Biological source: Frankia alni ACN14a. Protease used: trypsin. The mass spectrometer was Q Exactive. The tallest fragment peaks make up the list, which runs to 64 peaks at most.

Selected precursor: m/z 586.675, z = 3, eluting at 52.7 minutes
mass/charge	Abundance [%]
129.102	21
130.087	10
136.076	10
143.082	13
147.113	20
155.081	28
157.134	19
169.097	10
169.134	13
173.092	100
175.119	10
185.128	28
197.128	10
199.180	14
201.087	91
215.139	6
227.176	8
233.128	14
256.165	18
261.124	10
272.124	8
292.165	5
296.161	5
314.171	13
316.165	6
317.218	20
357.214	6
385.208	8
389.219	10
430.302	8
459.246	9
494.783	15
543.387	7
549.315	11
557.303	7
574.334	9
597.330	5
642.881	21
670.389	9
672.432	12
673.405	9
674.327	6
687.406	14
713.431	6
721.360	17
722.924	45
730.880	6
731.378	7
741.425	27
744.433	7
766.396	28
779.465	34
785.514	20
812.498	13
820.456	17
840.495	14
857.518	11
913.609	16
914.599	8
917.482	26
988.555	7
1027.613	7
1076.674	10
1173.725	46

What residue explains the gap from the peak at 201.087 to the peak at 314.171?
With a residue mass of 113.084, leucine or isoleucine (L/I) matches the gap of 113.084.

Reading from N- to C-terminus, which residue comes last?
That is lysine (K).

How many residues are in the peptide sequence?
Length: 16 residues.

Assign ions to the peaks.
129.10 -> y1-H2O+ | 130.09 -> y1-NH3+ | 136.08 -> Y immonium | 143.08 -> internal AA | 147.11 -> y1+ | 157.13 -> internal LA-CO | 173.09 -> a2+ | 185.13 -> internal LA | 199.18 -> internal LI-CO | 201.09 -> b2+ | 227.18 -> internal LI | 233.13 -> internal PY-CO | 256.17 -> internal LAA | 261.12 -> internal PY | 272.12 -> internal AAE | 292.17 -> internal YK | 296.16 -> b3-H2O+ | 314.17 -> b3+ | 317.22 -> y3+ | 357.21 -> a4+ | 385.21 -> b4+ | 389.22 -> internal PYK | 430.30 -> y4+ | 543.39 -> y5+ | 642.88 -> y11-H2O++ | 672.43 -> y6+ | 687.41 -> y12++ | 722.92 -> y13++ | 744.43 -> internal PYKIEL | 779.47 -> y14++ | 785.51 -> y7+ | 913.61 -> y8+ | 1076.67 -> y9+ | 1173.73 -> y10+

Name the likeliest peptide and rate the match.
AELAAEPYKIELIGLK
Confidence: 99%
Likely also present: RTGEILAVPVGDGFLGR (3+), giving 175.12 -> y1+ | 549.32 -> y5+ | 557.30 -> b5+ | 670.39 -> b6+ | 721.36 -> y7+ | 741.43 -> b7+ | 840.50 -> b8+ | 917.48 -> y9+